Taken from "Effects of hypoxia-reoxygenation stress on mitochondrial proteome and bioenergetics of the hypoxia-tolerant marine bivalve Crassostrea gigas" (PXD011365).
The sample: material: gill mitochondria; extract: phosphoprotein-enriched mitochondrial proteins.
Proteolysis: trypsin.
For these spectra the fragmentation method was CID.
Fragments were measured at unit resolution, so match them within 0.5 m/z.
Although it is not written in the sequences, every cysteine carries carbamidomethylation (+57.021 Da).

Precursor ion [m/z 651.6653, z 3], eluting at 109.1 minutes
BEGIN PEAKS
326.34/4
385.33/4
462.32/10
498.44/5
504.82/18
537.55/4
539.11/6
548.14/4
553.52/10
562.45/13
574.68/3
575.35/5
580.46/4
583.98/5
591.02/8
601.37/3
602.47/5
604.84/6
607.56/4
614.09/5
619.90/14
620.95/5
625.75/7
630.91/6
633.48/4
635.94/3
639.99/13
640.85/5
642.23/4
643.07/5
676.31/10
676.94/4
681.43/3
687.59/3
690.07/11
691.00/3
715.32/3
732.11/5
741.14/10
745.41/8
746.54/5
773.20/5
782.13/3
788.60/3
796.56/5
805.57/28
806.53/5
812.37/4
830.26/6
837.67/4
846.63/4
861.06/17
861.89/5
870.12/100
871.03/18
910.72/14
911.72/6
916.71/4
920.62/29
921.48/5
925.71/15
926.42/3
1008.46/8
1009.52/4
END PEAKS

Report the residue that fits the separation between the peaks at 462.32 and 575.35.
They sit 113.03 apart, and that matches leucine or isoleucine (L/I) (residue mass 113.08).

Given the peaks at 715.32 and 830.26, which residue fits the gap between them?
The gap is 114.94, which matches aspartate (D), residue mass 115.03.

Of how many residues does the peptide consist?
Its length is 17 residues.

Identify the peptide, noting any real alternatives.
LTEEEIDQHLVAIAEKD [0.99]

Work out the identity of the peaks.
{"462.32": "y4", "498.44": "y9++", "553.52": "y10-H2O++", "562.45": "y10++", "575.35": "y5", "604.84": "b10++", "619.90": "y11++", "676.31": "y12++", "690.07": "b12++", "715.32": "b6", "741.14": "y13++", "745.41": "y7", "805.57": "y14++", "812.37": "b7-H2O", "830.26": "b7", "861.06": "y15-H2O++", "870.12": "y15++", "910.72": "b16++", "920.62": "y16++"}

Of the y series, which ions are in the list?
y4, y5, y7, y9, y10, y11, y12, y13, y14, y15 and y16.

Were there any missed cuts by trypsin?
1: after K16.